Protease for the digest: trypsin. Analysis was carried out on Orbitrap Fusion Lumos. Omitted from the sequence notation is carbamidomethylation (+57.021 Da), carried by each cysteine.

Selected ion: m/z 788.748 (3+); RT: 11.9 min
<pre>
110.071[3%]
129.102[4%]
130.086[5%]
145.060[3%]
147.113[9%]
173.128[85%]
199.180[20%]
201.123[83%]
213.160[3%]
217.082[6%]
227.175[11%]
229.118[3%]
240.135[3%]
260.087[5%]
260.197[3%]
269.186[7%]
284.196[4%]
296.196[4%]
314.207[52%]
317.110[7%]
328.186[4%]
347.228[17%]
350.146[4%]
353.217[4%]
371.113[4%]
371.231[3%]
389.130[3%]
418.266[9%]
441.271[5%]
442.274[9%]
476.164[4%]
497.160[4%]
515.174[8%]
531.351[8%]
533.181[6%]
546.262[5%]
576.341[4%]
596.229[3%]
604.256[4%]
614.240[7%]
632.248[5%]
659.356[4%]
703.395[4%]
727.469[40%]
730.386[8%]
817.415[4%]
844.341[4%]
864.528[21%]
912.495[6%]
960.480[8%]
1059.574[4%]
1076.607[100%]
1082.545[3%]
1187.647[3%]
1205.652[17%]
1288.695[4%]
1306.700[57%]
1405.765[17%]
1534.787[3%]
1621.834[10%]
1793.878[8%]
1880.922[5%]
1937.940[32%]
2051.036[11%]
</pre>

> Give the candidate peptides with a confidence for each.
SILLGSGDSEVTEPDHPVLASIK
Confidence: 0.99

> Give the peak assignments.
H immonium at 110.071; y1-H2O at 129.102; y1-NH3 at 130.086; internal-GS at 145.060; y1 at 147.113; a2 at 173.128; internal-IL-CO at 199.180; b2 at 201.123; internal-VL at 213.160; internal-SE at 217.082; internal-IL at 227.175; internal-EV at 229.118; internal-SGD at 260.087; y2 at 260.197; internal-LLG at 284.196; b3-H2O at 296.196; b3 at 314.207; internal-GSGD at 317.110; y3 at 347.228; internal-PDH at 350.146; internal-LLGS at 371.231; internal-GDSE at 389.130; y4 at 418.266; y5 at 531.351; internal-PDHPV at 546.262; y7 at 727.469; y8 at 864.528; y10-NH3 at 1059.574; y10 at 1076.607; y11-H2O at 1187.647; y11 at 1205.652; y12-H2O at 1288.695; y12 at 1306.700; y13 at 1405.765; y15 at 1621.834; y17 at 1793.878; y18 at 1880.922; y19 at 1937.940; y20 at 2051.036

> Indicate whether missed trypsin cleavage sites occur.
Count: 0.

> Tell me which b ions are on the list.
b2 and b3.

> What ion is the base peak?
m/z 1076.607 = y10; the last 10 residues (PDHPVLASIK), charge 1+.